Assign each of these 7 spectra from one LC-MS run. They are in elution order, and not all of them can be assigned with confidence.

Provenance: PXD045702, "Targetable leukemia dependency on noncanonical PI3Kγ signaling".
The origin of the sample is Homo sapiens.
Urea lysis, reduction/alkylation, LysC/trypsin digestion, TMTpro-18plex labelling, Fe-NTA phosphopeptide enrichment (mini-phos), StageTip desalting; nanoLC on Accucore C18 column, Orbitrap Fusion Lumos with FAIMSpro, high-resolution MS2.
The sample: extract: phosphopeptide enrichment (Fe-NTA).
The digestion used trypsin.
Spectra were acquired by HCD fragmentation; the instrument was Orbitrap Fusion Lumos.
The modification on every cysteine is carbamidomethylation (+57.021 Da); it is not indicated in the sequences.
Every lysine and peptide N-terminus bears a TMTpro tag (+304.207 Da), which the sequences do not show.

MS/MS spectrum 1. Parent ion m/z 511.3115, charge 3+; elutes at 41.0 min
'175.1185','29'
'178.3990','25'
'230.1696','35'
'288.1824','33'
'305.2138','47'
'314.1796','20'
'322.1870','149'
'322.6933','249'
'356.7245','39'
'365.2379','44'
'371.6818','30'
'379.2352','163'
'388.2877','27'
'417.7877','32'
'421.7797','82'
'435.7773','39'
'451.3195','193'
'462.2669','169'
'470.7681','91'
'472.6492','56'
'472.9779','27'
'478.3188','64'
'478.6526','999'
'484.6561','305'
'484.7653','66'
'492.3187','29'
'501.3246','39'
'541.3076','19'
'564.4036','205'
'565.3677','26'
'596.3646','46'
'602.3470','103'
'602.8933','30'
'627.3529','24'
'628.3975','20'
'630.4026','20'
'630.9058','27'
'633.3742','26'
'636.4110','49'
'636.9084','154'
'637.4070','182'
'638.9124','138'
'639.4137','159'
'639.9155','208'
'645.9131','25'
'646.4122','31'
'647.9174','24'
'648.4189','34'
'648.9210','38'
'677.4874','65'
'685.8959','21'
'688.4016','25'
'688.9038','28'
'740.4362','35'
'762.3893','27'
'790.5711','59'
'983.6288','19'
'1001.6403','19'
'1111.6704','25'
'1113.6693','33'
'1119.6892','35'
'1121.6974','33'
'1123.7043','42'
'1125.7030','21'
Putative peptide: RNS[Phospho]LILK
Certainty: more likely than not
Lower-ranked matches: none
Labelled peaks:
288.1824	b2^2+
305.2138	tag ion
322.6933	b3-H3PO4^2+
371.6818	b3^2+
379.2352	b4-H3PO4^2+
435.7773	b5-H3PO4^2+
451.3195	y1
478.6526	precursor-H3PO4^3+
484.7653	b5^2+
492.3187	b6-H3PO4^2+
541.3076	b6^2+
564.4036	y2
677.4874	y3
790.5711	y4
983.6288	b6-H3PO4

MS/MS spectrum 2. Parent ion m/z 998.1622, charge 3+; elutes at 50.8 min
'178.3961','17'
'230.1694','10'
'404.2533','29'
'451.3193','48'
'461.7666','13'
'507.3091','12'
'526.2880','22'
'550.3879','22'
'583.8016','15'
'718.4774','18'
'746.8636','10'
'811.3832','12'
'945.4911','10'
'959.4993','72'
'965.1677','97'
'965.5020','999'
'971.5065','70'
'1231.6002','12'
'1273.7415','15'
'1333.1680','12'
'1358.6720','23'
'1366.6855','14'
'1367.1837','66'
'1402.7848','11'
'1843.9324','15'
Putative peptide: RTIQEVLEEQS[Phospho]EDEDREAK
Certainty: highly likely
Lower-ranked matches: none
Intensity explained: 73%
Labelled peaks:
404.2533	y4^2+
451.3193	y1
461.7666	y5^2+
507.3091	b6-H2O^2+
526.2880	y6^2+
583.8016	y7^2+
746.8636	y10-H3PO4^2+
811.3832	y11-H3PO4^2+
965.5020	precursor-H3PO4^3+
1273.7415	b8
1402.7848	b9
1843.9324	b13-H3PO4

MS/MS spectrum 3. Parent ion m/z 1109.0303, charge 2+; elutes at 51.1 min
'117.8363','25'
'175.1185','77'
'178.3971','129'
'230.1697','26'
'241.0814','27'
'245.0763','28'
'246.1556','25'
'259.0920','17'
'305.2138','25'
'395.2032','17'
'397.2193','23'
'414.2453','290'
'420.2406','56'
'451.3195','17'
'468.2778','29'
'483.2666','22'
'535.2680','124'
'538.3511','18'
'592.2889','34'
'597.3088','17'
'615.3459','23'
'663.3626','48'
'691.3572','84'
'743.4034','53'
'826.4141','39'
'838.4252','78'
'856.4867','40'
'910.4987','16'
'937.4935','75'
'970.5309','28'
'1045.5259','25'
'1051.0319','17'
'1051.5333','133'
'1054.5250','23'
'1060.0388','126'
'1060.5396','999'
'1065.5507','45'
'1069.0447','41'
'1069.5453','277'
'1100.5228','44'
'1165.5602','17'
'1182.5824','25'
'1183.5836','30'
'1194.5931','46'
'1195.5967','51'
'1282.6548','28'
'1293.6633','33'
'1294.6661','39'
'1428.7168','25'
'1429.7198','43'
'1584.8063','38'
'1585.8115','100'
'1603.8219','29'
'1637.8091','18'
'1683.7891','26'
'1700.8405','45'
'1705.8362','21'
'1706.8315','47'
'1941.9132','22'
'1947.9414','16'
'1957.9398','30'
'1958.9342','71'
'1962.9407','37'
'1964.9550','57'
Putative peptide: DDGVFVQEVTQNS[Phospho]PAAR
Certainty: almost certain
Lower-ranked matches: none
Intensity explained: 38%
Labelled peaks:
175.1185	y1
246.1556	y2
305.2138	tag ion
397.2193	y4-NH3
414.2453	y4
420.2406	b1
483.2666	y5-H3PO4
535.2680	b2
592.2889	b3
597.3088	y6-H3PO4
663.3626	a4
691.3572	b4
826.4141	y8-H3PO4
838.4252	b5
937.4935	b6
1054.5250	y10-H3PO4
1060.0388	precursor-H3PO4^2+
1065.5507	b7
1100.5228	precursor-NH3^2+
1182.5824	y11-H3PO4
1183.5836	y11-H3PO4 M+1
1194.5931	b8
1195.5967	b8 M+1
1293.6633	b9
1294.6661	b9 M+1
1428.7168	y13-H3PO4
1584.8063	y15-H3PO4
1705.8362	b13-H3PO4

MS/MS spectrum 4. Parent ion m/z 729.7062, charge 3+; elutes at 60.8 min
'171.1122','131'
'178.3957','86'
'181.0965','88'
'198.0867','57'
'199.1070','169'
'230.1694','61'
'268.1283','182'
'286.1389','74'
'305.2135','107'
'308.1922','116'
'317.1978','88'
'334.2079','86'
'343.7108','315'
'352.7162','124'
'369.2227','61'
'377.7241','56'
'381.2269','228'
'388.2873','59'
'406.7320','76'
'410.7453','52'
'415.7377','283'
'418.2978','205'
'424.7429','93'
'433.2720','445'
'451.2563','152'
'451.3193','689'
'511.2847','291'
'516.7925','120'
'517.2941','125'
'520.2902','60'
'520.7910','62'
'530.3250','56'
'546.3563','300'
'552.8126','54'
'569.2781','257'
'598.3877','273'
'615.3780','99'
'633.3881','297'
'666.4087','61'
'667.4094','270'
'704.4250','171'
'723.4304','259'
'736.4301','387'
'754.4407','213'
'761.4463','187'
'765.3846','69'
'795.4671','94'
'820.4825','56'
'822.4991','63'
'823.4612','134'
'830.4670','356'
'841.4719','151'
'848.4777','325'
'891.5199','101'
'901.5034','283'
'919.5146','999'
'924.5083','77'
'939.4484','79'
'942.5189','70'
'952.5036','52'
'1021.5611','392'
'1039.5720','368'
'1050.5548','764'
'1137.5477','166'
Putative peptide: LQSAGSAMPTSSS[Phospho]FK
Certainty: almost certain
Lower-ranked matches: none
Intensity explained: 63%
Labelled peaks:
171.1122	internal PT-CO
181.0965	internal PT-H2O
199.1070	internal PT
268.1283	internal PTS-H2O
286.1389	internal PTS
305.2135	tag ion
334.2079	y3-H3PO4^2+
377.7241	y4-H3PO4^2+
418.2978	b1
451.3193	y1
520.2902	y7-H3PO4^2+
520.7910	y7-H3PO4^2+ M+1
546.3563	b2
569.2781	y7^2+
598.3877	y2
615.3780	b3-H2O
633.3881	b3
667.4094	y3-H3PO4
704.4250	b4
754.4407	y4-H3PO4
761.4463	b5
765.3846	y3
820.4825	a6
830.4670	b6-H2O
841.4719	y5-H3PO4
848.4777	b6
891.5199	a7
901.5034	b7-H2O
919.5146	b7
939.4484	y5
942.5189	y6-H3PO4
1039.5720	y7-H3PO4
1050.5548	b8
1137.5477	y7

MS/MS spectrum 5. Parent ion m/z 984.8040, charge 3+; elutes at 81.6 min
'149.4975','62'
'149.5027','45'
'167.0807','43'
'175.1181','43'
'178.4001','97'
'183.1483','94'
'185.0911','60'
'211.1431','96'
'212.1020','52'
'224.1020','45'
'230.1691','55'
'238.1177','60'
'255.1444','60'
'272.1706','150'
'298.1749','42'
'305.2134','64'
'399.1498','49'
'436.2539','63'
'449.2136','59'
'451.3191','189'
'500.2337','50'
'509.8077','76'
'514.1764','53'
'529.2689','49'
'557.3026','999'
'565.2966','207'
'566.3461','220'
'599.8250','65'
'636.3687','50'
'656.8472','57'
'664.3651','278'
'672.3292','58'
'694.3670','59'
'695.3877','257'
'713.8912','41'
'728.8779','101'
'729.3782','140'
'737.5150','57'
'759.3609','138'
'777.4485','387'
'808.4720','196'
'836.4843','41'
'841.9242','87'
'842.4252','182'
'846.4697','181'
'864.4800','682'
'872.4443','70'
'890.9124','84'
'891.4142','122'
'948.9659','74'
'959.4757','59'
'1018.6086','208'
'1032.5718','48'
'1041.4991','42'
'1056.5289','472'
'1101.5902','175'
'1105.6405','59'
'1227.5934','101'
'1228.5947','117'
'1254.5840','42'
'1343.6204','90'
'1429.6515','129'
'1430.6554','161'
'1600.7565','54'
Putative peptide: MEVLSPAS[Phospho]PGGLSDGNPSLSDPSTPR
Certainty: almost certain
Lower-ranked matches: none
Intensity explained: 60%
Labelled peaks:
167.0807	internal SP-H2O
175.1181	y1
185.0911	internal SP
212.1020	internal NP
255.1444	y2-NH3
272.1706	y2
298.1749	internal LSP
305.2134	tag ion
436.2539	b1
500.2337	internal PSLSD
557.3026	y5
565.2966	b2
636.3687	a3
664.3651	b3
672.3292	y6
759.3609	y7
777.4485	b4
836.4843	a5
846.4697	b5-H2O
864.4800	b5
872.4443	y8
959.4757	y9
1032.5718	b7
1056.5289	y10
1101.5902	b8-H3PO4
1227.5934	y12
1228.5947	y12 M+1
1429.6515	y14
1430.6554	y14 M+1

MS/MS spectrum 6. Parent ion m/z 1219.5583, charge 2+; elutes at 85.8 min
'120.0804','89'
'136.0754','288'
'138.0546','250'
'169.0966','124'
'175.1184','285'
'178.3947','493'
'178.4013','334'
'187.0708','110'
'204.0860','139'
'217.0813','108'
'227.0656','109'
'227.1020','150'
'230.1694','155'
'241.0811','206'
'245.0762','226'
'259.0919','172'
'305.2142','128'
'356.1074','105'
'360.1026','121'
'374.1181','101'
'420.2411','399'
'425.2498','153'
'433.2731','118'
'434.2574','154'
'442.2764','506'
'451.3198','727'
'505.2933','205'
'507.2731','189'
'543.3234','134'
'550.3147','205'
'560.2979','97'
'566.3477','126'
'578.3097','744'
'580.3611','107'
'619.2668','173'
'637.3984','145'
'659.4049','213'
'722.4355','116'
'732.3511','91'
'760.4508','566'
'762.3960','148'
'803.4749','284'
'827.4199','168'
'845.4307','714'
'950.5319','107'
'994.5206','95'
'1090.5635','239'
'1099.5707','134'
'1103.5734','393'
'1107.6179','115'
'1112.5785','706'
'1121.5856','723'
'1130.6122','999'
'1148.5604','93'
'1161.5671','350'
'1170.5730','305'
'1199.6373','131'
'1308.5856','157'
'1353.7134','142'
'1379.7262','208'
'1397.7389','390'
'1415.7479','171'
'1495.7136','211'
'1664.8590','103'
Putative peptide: DSAPST[Phospho]PTS[Phospho]PTEFLTPGLR
Certainty: highly likely
Lower-ranked matches: none
Intensity explained: 38%
Labelled peaks:
120.0804	imm(F)
175.1184	y1
305.2142	tag ion
420.2411	b1
425.2498	y4-NH3
442.2764	y4
507.2731	b2
543.3234	y5
550.3147	a3
560.2979	b3-H2O
578.3097	b3
762.3960	b5
803.4749	y7
845.4307	b6-H3PO4
1130.6122	y10
1170.5730	precursor-H3PO4^2+
1199.6373	y11-H3PO4
1397.7389	y13-H3PO4
1495.7136	y13

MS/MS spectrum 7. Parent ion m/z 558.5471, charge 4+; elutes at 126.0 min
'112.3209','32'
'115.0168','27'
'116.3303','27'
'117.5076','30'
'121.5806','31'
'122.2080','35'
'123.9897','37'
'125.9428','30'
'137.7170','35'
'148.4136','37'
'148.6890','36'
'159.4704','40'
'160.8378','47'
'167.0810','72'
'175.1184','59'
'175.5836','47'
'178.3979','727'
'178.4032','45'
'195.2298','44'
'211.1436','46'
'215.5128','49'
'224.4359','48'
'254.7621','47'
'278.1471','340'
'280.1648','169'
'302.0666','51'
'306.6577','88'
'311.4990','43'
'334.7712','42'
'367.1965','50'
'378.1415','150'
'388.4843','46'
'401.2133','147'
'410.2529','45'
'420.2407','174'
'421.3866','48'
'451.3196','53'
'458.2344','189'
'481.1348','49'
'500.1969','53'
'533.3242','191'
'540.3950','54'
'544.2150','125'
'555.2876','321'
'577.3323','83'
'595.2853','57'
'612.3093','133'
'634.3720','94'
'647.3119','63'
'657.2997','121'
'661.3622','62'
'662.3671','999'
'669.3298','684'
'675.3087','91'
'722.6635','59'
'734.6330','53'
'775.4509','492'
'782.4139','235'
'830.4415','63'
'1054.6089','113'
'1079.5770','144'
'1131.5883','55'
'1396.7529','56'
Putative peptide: DLELPLS[Phospho]PSLLGGPGPER
Certainty: almost certain
Lower-ranked matches: none
Intensity explained: 62%
Labelled peaks:
175.1184	y1
211.1436	internal LP
278.1471	y5^2+
306.6577	y6^2+
378.1415	internal PLS[Phospho]
401.2133	y3
420.2407	b1
458.2344	y4
533.3242	b2
555.2876	y5
595.2853	y6-NH3
612.3093	y6
634.3720	a3
662.3671	b3
669.3298	y7
675.3087	internal PLS[Phospho]PSL
775.4509	b4
782.4139	y8
1054.6089	b7-H3PO4
1079.5770	y11